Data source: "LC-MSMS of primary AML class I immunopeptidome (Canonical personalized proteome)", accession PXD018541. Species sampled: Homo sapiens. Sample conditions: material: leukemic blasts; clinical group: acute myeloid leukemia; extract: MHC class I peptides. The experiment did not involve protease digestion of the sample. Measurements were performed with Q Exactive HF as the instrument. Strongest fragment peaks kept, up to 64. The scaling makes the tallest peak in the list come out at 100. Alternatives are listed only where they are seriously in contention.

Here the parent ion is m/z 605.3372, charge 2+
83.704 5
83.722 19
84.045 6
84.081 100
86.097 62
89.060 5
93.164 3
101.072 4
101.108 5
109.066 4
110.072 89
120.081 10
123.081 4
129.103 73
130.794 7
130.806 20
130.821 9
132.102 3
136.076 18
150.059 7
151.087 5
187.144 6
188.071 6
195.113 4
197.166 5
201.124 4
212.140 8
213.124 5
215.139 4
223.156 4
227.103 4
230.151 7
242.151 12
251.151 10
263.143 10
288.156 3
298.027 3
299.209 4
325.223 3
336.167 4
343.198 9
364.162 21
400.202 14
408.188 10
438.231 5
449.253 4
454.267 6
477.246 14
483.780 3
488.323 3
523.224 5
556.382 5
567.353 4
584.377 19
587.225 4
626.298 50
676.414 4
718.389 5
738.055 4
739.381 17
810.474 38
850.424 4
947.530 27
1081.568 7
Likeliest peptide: KTIQIPEHLM (secure)
Chemical formula: C54H92N14O15S
Bonds covered: 7 of 9
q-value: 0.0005
Species: Homo sapiens
Measured neutral mass: 1208.660 Da
Annotated peaks: {"150.059": "y1", "263.143": "y2", "400.202": "y3", "626.298": "y5", "739.381": "y6", "1081.568": "y9", "230.151": "b2", "584.377": "b5", "810.474": "b7", "947.530": "b8", "212.140": "b2-H2O", "213.124": "b2-NH3", "325.223": "b3-H2O", "454.267": "b4-NH3", "567.353": "b5-NH3", "101.108": "a1", "556.382": "a5", "187.144": "internal TI-CO", "215.139": "internal TI", "223.156": "internal HL-CO", "227.103": "internal PE", "242.151": "internal IQ", "251.151": "internal HL", "343.198": "internal TIQ", "364.162": "internal PEH", "477.246": "internal IPEH", "84.045": "Imm-E-H2O", "84.081": "Imm-K-NH3", "86.097": "Imm-L/I", "101.072": "Imm-Q", "110.072": "Imm-H"}